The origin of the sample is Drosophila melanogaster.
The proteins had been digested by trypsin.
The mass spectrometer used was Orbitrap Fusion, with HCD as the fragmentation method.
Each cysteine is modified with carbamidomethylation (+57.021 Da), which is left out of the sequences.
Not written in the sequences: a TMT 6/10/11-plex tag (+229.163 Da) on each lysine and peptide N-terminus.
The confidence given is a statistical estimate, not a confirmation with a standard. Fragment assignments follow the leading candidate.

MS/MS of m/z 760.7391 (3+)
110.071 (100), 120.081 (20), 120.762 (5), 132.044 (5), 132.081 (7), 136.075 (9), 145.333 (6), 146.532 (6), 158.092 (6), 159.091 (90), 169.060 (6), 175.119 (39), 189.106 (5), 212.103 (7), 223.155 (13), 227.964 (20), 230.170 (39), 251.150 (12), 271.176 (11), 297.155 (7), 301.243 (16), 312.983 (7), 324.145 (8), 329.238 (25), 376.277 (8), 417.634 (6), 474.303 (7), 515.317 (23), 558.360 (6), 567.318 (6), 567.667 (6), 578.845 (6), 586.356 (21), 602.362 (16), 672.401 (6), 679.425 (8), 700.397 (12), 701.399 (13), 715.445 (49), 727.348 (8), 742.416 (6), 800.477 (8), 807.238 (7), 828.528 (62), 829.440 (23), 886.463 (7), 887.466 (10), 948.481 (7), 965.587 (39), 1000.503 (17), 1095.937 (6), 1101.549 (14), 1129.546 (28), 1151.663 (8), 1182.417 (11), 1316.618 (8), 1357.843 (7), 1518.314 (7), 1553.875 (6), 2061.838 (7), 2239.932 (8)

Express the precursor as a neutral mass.
The m/z less the proton mass (1.00728), all multiplied by 3, is 2279.195 Da.

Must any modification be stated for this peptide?
No modification to report.

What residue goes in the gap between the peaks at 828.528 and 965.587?
A residue mass of 137.059, that of histidine (H), matches the observed gap of 137.059.

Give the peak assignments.
- imm(H), 110.071
- imm(W), 159.091
- y7, 828.528
- y6, 715.445
- y8, 965.587
- whole tag, 230.170
- y1, 175.119
- b8, 1129.546
- b1, 329.238
- b5, 829.440
- b2, 515.317
- b3, 586.356
- b7, 1000.503
- a1, 301.243
- y5, 602.362
- a8, 1101.549
- internal-HL-CO, 223.155
- internal-HL, 251.150
- b4, 700.397
- y2-NH3, 271.176
- internal-WH, 324.145
- y9, 1151.663
- y4, 474.303
- b6, 886.463
- y1-NH3, 158.092
- a3, 558.360
- a4, 672.401

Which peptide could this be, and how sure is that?
VWANEGNEWHLIQSVIR (confidence 99%)